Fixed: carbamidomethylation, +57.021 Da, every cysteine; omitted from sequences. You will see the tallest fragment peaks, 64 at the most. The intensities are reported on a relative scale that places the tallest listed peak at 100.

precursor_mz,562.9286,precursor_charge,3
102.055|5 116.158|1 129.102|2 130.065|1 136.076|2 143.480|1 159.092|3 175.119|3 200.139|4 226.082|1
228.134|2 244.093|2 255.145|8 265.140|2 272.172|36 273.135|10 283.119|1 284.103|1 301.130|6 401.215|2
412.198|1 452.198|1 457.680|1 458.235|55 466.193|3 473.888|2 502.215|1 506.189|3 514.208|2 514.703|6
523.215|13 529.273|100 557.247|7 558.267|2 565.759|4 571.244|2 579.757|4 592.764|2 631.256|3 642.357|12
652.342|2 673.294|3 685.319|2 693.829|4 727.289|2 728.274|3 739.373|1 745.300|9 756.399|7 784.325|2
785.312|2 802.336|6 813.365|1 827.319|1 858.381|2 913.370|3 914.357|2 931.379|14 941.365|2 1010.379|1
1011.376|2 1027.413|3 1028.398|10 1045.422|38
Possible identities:
#1 NWKEDEENIAGEPR - firm
Calculated mass: 1685.7645 Da
Precursor error: -0.3 ppm
Explained intensity: 89%
Source protein: Condensin complex subunit dpy-26 (dpy-26, G5EGE9)
Protein positions: 185-198
Measured neutral mass: 1685.764 Da
Identified fragments:
102.055|5[immonium E] 116.158|1[unknown] 129.102|2[unknown] 130.065|1[unknown] 136.076|2[unknown] 143.480|1[unknown] 159.092|3[immonium W] 175.119|3[y1+] 200.139|4[internal-NI-CO] 226.082|1[internal-EN-H2O]
228.134|2[internal-NI] 244.093|2[internal-EN] 255.145|8[y2-NH3+] 265.140|2[y5++] 272.172|36[y2+] 273.135|10[a2+] 283.119|1[b2-H2O+] 284.103|1[b2-NH3+] 301.130|6[b2+] 401.215|2[y3+]
412.198|1[b3-NH3+] 452.198|1[unknown] 457.680|1[b7-NH3++] 458.235|55[y4+] 466.193|3[b7++] 473.888|2[unknown] 502.215|1[internal-KEDE] 506.189|3[unknown] 514.208|2[b8-H2O++] 514.703|6[b8-NH3++]
523.215|13[b8++] 529.273|100[y5+] 557.247|7[p-NH3+++] 558.267|2[b4+] 565.759|4[unknown] 571.244|2[b9-NH3++] 579.757|4[b9++] 592.764|2[unknown] 631.256|3[unknown] 642.357|12[y6+]
652.342|2[unknown] 673.294|3[b5+] 685.319|2[y12-NH3++] 693.829|4[y12++] 727.289|2[unknown] 728.274|3[unknown] 739.373|1[y7-NH3+] 745.300|9[unknown] 756.399|7[y7+] 784.325|2[b6-H2O+]
785.312|2[b6-NH3+] 802.336|6[b6+] 813.365|1[unknown] 827.319|1[unknown] 858.381|2[unknown] 913.370|3[b7-H2O+] 914.357|2[b7-NH3+] 931.379|14[b7+] 941.365|2[unknown] 1010.379|1[unknown]
1011.376|2[unknown] 1027.413|3[b8-H2O+] 1028.398|10[b8-NH3+] 1045.422|38[b8+]

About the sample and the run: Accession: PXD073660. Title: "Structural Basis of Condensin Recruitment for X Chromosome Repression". The specimen is from Caenorhabditis elegans. Recorded for this sample: treatment: BS3 cross-linking; dose: 0.5 mM BS3; extract: in-gel trypsin digest of cross-linked bands. Protease: trypsin. Spectra from Orbitrap Ascend.